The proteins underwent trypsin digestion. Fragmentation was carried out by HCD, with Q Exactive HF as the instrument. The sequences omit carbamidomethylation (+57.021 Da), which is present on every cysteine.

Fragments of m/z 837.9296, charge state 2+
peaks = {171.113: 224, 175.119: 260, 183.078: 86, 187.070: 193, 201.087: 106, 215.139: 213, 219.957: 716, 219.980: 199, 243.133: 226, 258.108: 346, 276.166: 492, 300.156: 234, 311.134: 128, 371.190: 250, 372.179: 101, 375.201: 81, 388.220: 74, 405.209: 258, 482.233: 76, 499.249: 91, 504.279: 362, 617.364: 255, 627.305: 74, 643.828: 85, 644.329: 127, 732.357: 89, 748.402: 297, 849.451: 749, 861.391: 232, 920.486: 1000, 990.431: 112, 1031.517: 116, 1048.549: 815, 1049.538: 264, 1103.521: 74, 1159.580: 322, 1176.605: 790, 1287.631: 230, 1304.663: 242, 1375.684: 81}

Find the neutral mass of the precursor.
1673.845 Da; that is (m/z − 1.00728) times 2.

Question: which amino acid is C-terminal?
Arginine [R].

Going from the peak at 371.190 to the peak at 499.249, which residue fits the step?
Taking the difference yields 128.059, in agreement with glutamine (Q), residue mass 128.059.

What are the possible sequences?
LGEAQQQATMIVETR
Estimated confidence: 99%

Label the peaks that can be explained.
mz,ion
920.486,y8
1048.549,y9
1176.605,y10
849.451,y7
276.166,y2
504.279,y4
258.108,internal-GEA
1159.580,y10-NH3
748.402,y6
175.119,y1
405.209,y3
617.364,y5
371.190,b4
1304.663,y11
300.156,b3
1287.631,y11-NH3
171.113,b2
187.070,internal-GE
644.329,y11-NH3²⁺
1031.517,y9-NH3
201.087,internal-EA
499.249,b5
183.078,internal-EA-H2O
643.828,y11-H2O²⁺
627.305,b6

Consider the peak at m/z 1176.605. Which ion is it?
The identity of the m/z 1176.605 peak is y10: the last 10 residues (QQATMIVETR), charge 1+.

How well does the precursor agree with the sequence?
Error in ppm: +2.4 (calculated m/z 837.9276).

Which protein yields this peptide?
Titin (sls, Q9I7U4), residues 1105 to 1119.